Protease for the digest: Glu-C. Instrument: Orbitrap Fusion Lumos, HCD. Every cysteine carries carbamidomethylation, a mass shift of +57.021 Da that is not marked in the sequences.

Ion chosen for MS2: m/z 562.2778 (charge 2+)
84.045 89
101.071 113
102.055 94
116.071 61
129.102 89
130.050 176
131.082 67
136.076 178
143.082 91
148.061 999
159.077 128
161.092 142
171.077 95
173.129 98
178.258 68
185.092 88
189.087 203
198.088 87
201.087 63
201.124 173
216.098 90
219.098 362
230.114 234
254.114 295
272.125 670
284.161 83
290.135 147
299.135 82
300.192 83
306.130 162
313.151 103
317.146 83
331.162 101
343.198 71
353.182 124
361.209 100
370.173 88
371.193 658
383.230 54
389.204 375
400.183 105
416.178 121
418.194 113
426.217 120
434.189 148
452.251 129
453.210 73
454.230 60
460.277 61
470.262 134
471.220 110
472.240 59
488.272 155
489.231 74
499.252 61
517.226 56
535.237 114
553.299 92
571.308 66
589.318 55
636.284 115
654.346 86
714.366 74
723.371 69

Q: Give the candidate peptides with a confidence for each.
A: STTVVTTQSAE, probability 99%

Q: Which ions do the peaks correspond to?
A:
- imm E-H2O, 84.045
- imm Q, 101.071
- imm E, 102.055
- y1-H2O+, 130.050
- internal SA-CO, 131.082
- y1+, 148.061
- internal SA, 159.077
- a2+, 161.092
- b2-H2O+, 171.077
- internal TV-CO, 173.129
- b2+, 189.087
- internal QS-H2O, 198.088
- y2-H2O+, 201.087
- internal TV, 201.124
- internal QS, 216.098
- y2+, 219.098
- internal TQ, 230.114
- b3-H2O+, 272.125
- b3+, 290.135
- internal TQS-H2O, 299.135
- internal TVV, 300.192
- y3+, 306.130
- internal TTQ-H2O, 313.151
- internal TQS, 317.146
- internal TTQ, 331.162
- a4+, 361.209
- b4-H2O+, 371.193
- b4+, 389.204
- y4-H2O+, 416.178
- internal TTQS, 418.194
- y4+, 434.189
- a5+, 460.277
- b5-H2O+, 470.262
- b5+, 488.272
- y5-H2O+, 517.226
- y5+, 535.237
- b6-H2O+, 571.308
- b6+, 589.318
- y6+, 636.284